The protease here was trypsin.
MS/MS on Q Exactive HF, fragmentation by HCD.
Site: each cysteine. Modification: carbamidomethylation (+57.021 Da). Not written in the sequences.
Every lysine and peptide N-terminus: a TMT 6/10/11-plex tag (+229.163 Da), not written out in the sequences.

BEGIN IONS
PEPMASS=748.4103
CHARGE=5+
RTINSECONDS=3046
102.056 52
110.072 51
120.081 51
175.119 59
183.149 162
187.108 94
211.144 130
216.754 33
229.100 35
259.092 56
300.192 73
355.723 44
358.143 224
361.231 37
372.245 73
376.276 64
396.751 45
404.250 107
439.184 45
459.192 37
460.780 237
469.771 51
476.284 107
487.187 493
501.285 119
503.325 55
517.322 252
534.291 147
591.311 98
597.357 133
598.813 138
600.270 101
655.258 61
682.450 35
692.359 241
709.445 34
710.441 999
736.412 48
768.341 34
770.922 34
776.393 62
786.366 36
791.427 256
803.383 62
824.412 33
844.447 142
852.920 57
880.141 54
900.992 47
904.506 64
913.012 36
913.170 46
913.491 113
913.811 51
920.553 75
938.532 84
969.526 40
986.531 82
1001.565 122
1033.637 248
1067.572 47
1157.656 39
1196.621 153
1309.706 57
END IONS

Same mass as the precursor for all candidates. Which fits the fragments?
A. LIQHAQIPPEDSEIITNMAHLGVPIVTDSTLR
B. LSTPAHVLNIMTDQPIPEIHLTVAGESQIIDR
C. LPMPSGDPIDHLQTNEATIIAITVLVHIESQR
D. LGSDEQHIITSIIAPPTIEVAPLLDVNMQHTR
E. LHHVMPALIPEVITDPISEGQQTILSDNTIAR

A
Matching the b and y ions to the spectrum gives 20 for A, 1 for B, 1 for C, 2 for D and 2 for E.

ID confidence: very high
Ion assignments:
| m/z | ion |
|---|---|
| 175.119 | y1 |
| 476.284 | y4 |
| 591.311 | y5 |
| 692.359 | y6 |
| 791.427 | y7 |
| 904.506 | y8 |
| 1001.565 | y9 |
| 501.285 | y9^2 |
| 1157.656 | y11 |
| 969.526 | y18^2 |
| 361.231 | b4^2 |
| 396.751 | b5^2 |
| 920.553 | b6 |
| 460.780 | b6^2 |
| 1033.637 | b7 |
| 517.322 | b7^2 |
| 736.412 | b11^2 |
| 844.447 | b13^2 |
| 900.992 | b14^2 |
| 880.141 | b22^3 |
| 770.922 | b12-H2O^2 |
| 439.184 | internal PPED |
| 655.258 | internal PPEDSE |
| 102.056 | imm. E |
| 110.072 | imm. H |